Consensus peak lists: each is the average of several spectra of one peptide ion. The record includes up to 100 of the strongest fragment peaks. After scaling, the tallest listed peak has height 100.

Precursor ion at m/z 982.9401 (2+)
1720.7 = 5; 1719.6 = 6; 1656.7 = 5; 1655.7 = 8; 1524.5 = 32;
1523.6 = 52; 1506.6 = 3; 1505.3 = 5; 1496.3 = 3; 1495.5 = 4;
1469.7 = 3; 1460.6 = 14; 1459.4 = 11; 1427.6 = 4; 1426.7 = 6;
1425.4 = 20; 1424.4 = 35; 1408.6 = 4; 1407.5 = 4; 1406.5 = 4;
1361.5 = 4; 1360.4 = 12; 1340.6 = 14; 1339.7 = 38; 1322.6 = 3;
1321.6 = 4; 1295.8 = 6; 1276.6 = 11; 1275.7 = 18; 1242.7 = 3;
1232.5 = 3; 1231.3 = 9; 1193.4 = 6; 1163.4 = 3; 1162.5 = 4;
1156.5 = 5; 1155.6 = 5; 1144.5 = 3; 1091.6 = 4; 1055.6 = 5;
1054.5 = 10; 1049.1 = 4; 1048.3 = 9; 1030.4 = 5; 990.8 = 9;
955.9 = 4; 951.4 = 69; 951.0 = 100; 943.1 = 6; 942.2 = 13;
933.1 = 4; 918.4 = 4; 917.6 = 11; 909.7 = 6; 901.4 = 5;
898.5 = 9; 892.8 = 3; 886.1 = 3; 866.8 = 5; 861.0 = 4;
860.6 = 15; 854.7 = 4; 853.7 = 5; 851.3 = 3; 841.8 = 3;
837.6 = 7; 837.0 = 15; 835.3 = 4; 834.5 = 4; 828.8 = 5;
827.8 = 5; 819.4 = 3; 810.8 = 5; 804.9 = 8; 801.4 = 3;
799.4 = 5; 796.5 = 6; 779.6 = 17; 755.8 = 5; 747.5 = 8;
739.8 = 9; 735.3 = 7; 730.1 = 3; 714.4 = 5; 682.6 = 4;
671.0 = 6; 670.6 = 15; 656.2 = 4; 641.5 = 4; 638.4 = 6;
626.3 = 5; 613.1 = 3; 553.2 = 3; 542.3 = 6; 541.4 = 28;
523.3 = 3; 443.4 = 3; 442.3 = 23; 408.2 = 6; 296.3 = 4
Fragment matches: 442.3 y4, 541.4 y5 +V, 917.6 y8 +NM(ox)D, 1054.5 y9 +H, 1155.6 y10 +T, 1242.7 y11 +S, 1339.7 y12 +P, 670.6 y12(2+), 1426.7 y13 +S, 779.6 y14(2+) +M, 837.0 y15(2+) +D, 408.2 b3 +YED, 626.3 b5 +MS, 1048.3 b9, 1162.5 b10 +N, 1424.4 b12 +M(ox)D, 1523.6 b13 +V, 860.6 b15(2+) +PV, 523.3 y5-H2O, 638.4 y6-H2O, 1321.6 y12-H2O, 1655.7 y15-NH3, 1030.4 b9-H2O, 1144.5 b10-H2O, 1406.5 b12-H2O, 1407.5 b12-NH3, 1506.6 b13-NH3, 443.4 y4 iso1, 542.3 y5 iso1, 918.4 y8 iso1, 1055.6 y9 iso1, 1156.5 y10 iso1, 1163.4 b10 iso1, 1340.6 y12 iso1, 1408.6 b12-NH3 iso1, 1425.4 b12 iso1, 1427.6 y13 iso1, 1524.5 b13 iso1, 1656.7 y15-NH3 iso1
Likeliest peptide: YEDMSPSTHNM(ox)DVPVVK - almost certain
Mods: oxidation on M11
Chemical formula: C83H129N21O30S2
Calculated monoisotopic mass: 1963.8656 Da
Share of listed intensity explained: 47%

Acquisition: The origin of the sample is Schizosaccharomyces pombe. MS2 fragmentation method: CID. Fragment masses are of low resolution, good to about 0.5 m/z.